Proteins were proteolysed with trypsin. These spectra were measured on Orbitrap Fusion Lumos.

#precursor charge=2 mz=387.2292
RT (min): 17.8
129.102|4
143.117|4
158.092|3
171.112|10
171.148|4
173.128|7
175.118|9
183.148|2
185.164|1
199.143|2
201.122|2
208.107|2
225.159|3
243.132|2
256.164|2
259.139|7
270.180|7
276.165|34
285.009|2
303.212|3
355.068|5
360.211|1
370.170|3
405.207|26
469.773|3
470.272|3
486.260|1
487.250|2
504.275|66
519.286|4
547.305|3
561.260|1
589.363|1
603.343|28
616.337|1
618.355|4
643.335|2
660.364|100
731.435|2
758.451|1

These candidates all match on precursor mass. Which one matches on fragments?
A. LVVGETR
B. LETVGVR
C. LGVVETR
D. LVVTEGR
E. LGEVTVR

C.

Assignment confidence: confident, 99%
Explained peaks: y6 = 660.36, y4 = 504.28, y2 = 276.17, y5 = 603.34, y3 = 405.21, b2 = 171.11, y1 = 175.12, y2-NH3 = 259.14, b3 = 270.18, internal VV-CO = 171.15, a2 = 143.12, y1-NH3 = 158.09, y4-NH3 = 487.25, internal VV = 199.14, y6-NH3 = 643.34, internal GVV = 256.16, y4-H2O = 486.26